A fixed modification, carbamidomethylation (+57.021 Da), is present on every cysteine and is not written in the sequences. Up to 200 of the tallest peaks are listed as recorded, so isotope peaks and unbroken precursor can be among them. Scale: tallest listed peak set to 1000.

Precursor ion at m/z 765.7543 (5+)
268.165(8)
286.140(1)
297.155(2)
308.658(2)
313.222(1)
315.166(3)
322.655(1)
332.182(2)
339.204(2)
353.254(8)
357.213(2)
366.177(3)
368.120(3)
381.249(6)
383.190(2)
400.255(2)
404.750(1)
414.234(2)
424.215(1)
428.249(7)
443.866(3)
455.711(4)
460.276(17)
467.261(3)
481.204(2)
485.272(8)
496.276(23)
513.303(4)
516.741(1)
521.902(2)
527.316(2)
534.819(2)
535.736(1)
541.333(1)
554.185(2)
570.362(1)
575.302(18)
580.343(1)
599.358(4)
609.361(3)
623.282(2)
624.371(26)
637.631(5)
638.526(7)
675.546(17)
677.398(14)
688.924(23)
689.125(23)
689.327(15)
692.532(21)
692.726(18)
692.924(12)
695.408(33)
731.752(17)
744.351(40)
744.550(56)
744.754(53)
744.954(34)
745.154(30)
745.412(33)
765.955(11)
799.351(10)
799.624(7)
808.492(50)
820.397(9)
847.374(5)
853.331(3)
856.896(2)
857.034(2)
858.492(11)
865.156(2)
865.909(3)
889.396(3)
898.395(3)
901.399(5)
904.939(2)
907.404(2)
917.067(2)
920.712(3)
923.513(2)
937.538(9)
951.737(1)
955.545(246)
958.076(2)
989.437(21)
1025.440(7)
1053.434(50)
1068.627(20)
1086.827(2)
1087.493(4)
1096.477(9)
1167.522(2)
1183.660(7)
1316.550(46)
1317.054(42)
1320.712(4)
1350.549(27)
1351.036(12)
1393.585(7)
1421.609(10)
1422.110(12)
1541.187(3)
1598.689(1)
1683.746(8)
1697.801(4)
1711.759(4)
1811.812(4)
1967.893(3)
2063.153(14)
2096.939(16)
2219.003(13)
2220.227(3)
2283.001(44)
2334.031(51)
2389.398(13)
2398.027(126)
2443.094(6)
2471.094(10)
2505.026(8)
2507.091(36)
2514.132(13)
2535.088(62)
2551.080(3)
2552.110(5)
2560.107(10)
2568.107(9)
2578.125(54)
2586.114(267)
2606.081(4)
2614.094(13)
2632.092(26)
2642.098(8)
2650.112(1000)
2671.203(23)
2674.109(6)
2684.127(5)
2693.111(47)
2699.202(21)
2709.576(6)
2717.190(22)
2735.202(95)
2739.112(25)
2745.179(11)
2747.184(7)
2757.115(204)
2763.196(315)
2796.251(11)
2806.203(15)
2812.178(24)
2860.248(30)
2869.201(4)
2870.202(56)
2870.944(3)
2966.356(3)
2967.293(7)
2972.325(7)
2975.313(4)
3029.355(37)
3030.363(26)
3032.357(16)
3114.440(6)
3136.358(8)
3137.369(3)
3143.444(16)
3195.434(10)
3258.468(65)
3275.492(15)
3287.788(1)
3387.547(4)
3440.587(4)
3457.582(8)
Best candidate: GRCGGRM[Dioxidation]FDCRDVAFTVGEGEDHDIPIGIDKALE
How sure: unlikely
Alternatives: none
Peaks accounted for: b6++ (322.655); y3 (332.182); y4 (460.276); y10++ (534.819); y5 (575.302); y7 (745.412); y8 (858.492); y9-H2O (937.538); y9 (955.545); y10 (1068.627); y11 (1183.660); y12 (1320.712); b22 (2505.026); a23 (2614.094); b23 (2642.098); b24-H2O (2739.112); b24 (2757.115); b25 (2870.202)

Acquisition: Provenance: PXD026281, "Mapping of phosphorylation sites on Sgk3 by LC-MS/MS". Origin (species): Homo sapiens. The study maps phosphorylation sites on recombinant human Sgk3 kinase purified from two expression hosts, insect Sf9 cells and human HEK 293T cells, to check stimulation loop, turn motif and hydrophobic motif phosphorylation. Each purified protein was digested with GluC and analysed by LC-MS/MS. The enzyme used for digestion was Glu-C. The mass spectrometer used for acquisition was Q Exactive. Multiply charged fragments may be listed at their singly charged m/z, since the data were charge-deconvoluted.